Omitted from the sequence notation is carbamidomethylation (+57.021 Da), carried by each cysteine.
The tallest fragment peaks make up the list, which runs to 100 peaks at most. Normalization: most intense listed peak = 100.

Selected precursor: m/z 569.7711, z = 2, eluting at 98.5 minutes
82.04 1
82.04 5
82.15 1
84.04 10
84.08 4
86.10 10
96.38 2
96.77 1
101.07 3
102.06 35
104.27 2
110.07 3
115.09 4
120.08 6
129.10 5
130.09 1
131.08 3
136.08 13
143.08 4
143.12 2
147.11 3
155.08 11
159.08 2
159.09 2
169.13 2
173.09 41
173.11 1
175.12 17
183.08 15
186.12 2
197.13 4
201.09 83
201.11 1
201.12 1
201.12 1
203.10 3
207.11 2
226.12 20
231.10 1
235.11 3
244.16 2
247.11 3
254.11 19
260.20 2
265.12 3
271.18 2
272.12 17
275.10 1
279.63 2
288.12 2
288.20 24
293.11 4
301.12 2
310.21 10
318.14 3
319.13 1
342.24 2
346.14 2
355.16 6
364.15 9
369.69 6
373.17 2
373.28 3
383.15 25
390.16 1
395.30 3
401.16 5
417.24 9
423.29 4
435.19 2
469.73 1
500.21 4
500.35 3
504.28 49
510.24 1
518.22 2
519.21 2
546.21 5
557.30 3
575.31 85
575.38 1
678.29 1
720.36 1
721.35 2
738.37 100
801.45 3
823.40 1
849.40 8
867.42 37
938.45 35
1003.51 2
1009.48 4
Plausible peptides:
1) EAAEYASEIR - 99%
Monoisotopic mass: 1137.5302 Da | Matched intensity: 82%
Ion assignments:
mz,ion
175.12,y1
288.20,y2
417.24,y3
504.28,y4
575.31,y5
738.37,y6
369.69,y6^2+
867.42,y7
938.45,y8
469.73,y8^2+
201.09,b2
272.12,b3
401.16,b4
271.18,y2-NH3
557.30,y5-H2O
720.36,y6-H2O
721.35,y6-NH3
849.40,y7-H2O
183.08,b2-H2O
254.11,b3-H2O
383.15,b4-H2O
546.21,b5-H2O
102.06,a1
173.09,a2
373.17,a4
115.09,internal-AA-CO
131.08,internal-AS-CO
143.08,internal-AA
159.08,internal-AS
207.11,internal-YA-CO
235.11,internal-YA
265.12,internal-EY-CO
275.10,internal-EY-H2O
288.12,internal-ASE
293.11,internal-EY
346.14,internal-AEY-H2O
364.15,internal-AEY
435.19,internal-AAEY
84.04,Imm-E-H2O
86.10,Imm-L/I
136.08,Imm-Y

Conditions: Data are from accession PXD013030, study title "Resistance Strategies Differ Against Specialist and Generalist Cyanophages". Conditions of this sample: organism: Synechococcus; treatment: cyanophage infection. The peptides come from proteins digested with trypsin. Note that the data were acquired on Q Exactive with HCD fragmentation.